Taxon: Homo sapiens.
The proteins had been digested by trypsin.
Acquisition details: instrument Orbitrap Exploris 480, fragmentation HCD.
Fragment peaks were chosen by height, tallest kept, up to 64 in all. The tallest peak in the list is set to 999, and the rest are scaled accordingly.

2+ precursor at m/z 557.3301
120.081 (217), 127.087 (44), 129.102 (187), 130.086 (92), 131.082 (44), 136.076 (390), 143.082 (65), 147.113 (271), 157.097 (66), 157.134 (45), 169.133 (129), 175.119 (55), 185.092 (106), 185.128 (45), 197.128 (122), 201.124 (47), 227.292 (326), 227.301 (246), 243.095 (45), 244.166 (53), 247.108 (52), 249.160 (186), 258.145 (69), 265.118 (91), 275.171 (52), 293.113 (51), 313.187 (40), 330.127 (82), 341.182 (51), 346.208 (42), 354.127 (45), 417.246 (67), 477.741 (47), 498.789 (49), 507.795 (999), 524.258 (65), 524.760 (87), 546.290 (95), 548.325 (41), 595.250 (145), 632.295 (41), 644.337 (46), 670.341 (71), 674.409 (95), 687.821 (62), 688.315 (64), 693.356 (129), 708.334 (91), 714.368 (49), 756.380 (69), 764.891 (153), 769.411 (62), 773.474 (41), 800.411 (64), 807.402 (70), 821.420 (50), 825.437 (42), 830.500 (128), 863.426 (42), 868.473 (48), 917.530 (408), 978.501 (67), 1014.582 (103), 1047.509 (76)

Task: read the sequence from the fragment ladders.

Since the precursor at m/z 557.3301 has charge 2+, its neutral mass is 1112.646 Da.

y series read C-terminus first; origin at water plus a proton (19.018):
y1 147.113: +128.095 = K
y? 674.409: +527.296 = a gap (residues unknown)
y? 773.474: +99.065 = V
y? 830.500: +57.026 = G
y? 917.530: +87.030 = S
y? 1014.582: +97.052 = P
From: last y ion; to: whole peptide (MH+); difference: 99.07 = V

b ions, from the N-terminus, starting at a proton (1.007):
b2 197.128: +196.121 = a gap that may be P + V (this step gives no order)
b4 341.182: +144.054 = a gap that may be G + S (this step gives no order)
b? 670.341: +329.159 = a gap (residues unknown)
b? 769.411: +99.070 = V
b? 868.473: +99.062 = V
(MH+ - H2O) less the final b ion: 227.17 = a gap that may be K + V (this step gives no order)

Between the cleavages of b 670.341 and y 674.409, by the precursor mass: 230.09 = a gap that may be E + T, or M + V (this step gives no order)
Between the cleavages of b 868.473 and y 147.113, by the precursor mass: 99.07 = V

Result: VPSGV<gap 230.09>VVVK, incomplete where a mass is shown.

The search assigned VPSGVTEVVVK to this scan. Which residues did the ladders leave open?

Gap 230.09 -> TE (230.090)
Total: 1112.644 Da calculated, 1112.646 Da from the precursor.

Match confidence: 0.99
Peak identities:
y10++ 507.795
y9+ 917.530
y1+ 147.113
y1-H2O+ 129.102
a2+ 169.133
y8+ 830.500
b2+ 197.128
y10+ 1014.582
y6+ 674.409
y1-NH3+ 130.086
b7+ 670.341
internal GVT 258.145
b8+ 769.411
b4+ 341.182
y10-H2O++ 498.789
b9+ 868.473
parent-H2O++ 548.325
y7+ 773.474
a4+ 313.187